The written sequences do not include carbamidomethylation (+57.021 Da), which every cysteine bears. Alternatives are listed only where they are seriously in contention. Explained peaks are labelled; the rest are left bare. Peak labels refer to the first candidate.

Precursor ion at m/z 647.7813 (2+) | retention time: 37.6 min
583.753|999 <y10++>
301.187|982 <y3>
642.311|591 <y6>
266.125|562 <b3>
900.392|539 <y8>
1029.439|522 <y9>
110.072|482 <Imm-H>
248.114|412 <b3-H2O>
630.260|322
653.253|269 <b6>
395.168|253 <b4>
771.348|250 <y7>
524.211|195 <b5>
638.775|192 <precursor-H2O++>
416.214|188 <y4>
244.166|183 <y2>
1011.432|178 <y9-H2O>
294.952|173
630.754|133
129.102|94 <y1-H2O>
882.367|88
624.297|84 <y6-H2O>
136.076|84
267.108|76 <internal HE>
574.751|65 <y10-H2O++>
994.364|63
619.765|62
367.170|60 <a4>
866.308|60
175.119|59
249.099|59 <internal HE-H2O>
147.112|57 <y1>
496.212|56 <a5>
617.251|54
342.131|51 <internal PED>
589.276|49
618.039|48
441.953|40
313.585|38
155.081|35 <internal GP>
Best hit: GAHEEEPEDGPK
Certainty: 99%
Mods: none; Formula: C53H79N15O23; Theoretical neutral mass: 1293.5473 Da; Mass error: +0.6 ppm; Bonds covered: 9 of 11; Species: Homo sapiens

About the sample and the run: The material is from Homo sapiens. The fragmentation method was HCD.